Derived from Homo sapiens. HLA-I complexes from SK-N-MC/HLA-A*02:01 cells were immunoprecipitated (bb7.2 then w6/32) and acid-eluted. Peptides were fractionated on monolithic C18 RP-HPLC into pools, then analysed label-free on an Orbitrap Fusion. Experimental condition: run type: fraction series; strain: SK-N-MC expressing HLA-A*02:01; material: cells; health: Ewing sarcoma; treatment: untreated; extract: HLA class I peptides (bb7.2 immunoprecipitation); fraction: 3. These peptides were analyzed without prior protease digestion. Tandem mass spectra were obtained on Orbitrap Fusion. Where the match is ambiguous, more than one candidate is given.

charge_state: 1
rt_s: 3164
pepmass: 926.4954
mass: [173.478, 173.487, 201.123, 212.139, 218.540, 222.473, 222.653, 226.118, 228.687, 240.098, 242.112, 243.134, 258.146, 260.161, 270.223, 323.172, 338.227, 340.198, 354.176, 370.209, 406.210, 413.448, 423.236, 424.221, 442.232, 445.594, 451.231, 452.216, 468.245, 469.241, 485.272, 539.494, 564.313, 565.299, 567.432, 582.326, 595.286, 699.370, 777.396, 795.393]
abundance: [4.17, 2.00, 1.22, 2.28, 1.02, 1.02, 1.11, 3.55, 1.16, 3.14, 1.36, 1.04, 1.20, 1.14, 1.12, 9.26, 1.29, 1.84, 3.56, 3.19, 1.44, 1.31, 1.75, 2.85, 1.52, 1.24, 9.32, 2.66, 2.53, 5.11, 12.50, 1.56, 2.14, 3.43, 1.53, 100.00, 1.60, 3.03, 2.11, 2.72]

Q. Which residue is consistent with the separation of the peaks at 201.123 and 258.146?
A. Taking the difference yields 57.023, in agreement with glycine (G), residue mass 57.021.

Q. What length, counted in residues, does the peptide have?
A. 9 residues in total.

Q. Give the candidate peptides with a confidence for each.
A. SLGSPPQQL (99%)

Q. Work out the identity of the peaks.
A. 260.161 -> y2, 485.272 -> y4, 582.326 -> y5, 201.123 -> b2, 258.146 -> b3, 442.232 -> b5, 370.209 -> y3-H2O, 468.245 -> y4-NH3, 565.299 -> y5-NH3, 424.221 -> b5-H2O, 777.396 -> b8-H2O, 226.118 -> int(PQ), 242.112 -> int(GSP), 323.172 -> int(PPQ), 354.176 -> int(PQQ), 451.231 -> int(PPQQ)

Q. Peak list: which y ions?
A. y2, y4 and y5.

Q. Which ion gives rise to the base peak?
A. The peak at m/z 582.326 is the ion y5, which here means the last 5 residues (PPQQL), charge 1+.